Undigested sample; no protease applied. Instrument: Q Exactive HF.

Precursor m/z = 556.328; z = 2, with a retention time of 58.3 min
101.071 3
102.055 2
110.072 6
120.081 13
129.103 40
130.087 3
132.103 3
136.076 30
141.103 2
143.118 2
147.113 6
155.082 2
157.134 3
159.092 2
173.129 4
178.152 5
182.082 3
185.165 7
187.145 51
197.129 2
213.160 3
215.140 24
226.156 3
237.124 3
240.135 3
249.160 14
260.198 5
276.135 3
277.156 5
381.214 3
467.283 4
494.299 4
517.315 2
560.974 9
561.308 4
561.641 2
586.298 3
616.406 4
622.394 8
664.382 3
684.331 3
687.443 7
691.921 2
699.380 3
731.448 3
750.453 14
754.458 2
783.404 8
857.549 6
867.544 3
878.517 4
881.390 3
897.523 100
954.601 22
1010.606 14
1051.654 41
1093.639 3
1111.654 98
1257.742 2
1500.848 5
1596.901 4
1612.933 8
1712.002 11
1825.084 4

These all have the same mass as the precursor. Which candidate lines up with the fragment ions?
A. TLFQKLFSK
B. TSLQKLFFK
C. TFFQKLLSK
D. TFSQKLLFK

A, sequence TLFQKLFSK. In terms of matched b and y ions, the counts are 10 for A, 2 for B, 3 for C and 2 for D.

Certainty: near certain, 99%
Assigned peaks:
101.071	immonium Q
120.081	immonium F
129.103	y1-H2O
130.087	y1-NH3
147.113	y1
187.145	a2
197.129	b2-H2O
215.140	b2
381.214	y3
494.299	y4
517.315	internal-LFQK
622.394	y5
731.448	b6
750.453	y6
878.517	b7
897.523	y7
1010.606	y8
1111.654	prec